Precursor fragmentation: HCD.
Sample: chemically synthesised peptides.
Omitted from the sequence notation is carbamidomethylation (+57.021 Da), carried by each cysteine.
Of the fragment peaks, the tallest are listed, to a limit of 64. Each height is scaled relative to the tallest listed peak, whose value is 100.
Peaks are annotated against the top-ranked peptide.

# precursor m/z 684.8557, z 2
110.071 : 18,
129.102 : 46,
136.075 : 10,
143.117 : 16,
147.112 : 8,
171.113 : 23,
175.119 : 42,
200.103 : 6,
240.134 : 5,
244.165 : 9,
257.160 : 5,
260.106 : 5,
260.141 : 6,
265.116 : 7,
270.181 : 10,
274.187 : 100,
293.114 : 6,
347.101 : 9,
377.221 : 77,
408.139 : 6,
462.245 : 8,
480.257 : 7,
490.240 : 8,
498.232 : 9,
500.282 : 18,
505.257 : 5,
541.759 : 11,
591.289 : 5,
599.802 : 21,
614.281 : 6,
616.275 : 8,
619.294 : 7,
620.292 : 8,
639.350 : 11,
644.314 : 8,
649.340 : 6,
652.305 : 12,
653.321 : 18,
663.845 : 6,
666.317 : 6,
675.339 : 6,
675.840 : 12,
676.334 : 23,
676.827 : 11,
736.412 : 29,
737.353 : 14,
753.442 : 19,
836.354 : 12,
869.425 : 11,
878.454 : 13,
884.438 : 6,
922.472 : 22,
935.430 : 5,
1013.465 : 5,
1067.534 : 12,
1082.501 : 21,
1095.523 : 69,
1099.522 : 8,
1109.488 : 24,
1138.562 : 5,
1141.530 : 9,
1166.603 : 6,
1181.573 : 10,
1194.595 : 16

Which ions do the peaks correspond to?
175.119,y1
274.187,y2
500.282,y4
753.442,y6
377.221,y6²⁺
1099.522,y9
599.802,y10²⁺
649.340,y11²⁺
171.113,b2
270.181,b3
616.275,b6
869.425,b8
1095.523,b10
1194.595,b11
257.160,y2-NH3
639.350,y5-NH3
736.412,y6-NH3
922.472,y8-NH3
1082.501,y9-NH3
541.759,y9-NH3²⁺
1181.573,y10-NH3
591.289,y10-NH3²⁺
143.117,a2
1067.534,a10
1166.603,a11
260.106,int. VC
347.101,int. CGE
480.257,int. EPRP

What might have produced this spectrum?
{"AVVCGEPRPEVR": "firm"}

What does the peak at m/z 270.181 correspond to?
Assignment for m/z 270.181: b3, i.e. the first 3 residues (AVV), charge 1+.

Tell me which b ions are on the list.
b2, b3, b6, b8, b10 and b11.

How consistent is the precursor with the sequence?
The m/z calculates to 684.8563, so the error is -0.8 ppm.

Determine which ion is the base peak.
The signal at m/z 274.187 corresponds to y2, namely the last 2 residues (VR), charge 1+.